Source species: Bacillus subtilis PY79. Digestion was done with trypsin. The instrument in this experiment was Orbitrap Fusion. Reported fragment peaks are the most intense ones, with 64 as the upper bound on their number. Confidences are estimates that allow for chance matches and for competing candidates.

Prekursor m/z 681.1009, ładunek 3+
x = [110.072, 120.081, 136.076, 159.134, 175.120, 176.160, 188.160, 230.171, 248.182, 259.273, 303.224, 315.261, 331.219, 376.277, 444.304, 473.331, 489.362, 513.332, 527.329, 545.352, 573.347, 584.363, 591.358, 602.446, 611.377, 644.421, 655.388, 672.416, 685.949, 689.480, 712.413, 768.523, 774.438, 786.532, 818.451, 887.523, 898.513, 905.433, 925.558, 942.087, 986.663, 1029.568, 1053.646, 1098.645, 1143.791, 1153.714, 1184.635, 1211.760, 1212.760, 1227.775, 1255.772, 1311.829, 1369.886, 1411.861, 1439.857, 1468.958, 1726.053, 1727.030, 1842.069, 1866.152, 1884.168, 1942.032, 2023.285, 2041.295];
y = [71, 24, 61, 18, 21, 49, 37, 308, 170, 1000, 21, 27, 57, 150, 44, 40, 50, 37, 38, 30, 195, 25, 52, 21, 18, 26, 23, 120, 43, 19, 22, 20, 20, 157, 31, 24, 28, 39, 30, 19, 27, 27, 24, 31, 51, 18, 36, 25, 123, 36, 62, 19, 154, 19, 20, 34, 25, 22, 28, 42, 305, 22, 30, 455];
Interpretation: [+229.1629]-TLEVPEK[+229.1629]PSLIK[+229.1629]
Estimated probability: 0.99
Monoisotopic mass: 2040.2803 Da | Precursor error: +0.3 ppm | Share of listed intensity explained: 44% | Cleavages seen: 10 of 11 | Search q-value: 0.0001 | Precursor neutral mass: 2040.281 Da
Labelled peaks: 230.171 cleaved tag | 303.224 a1+ | 331.219 b1+ | 376.277 y1+ | 444.304 b2+ | 489.362 y2+ | 545.352 a3+ | 573.347 b3+ | 584.363 internal PEK[+229.1629] | 602.446 y3+ | 644.421 a4+ | 672.416 b4+ | 689.480 y4+ | 768.523 y5-H2O+ | 786.532 y5+ | 898.513 b6+ | 1143.791 y6+ | 1227.775 a7+ | 1255.772 b7+ | 1369.886 y8+ | 1411.861 a9+ | 1439.857 b9+ | 1468.958 y9+ | 2041.295 parent+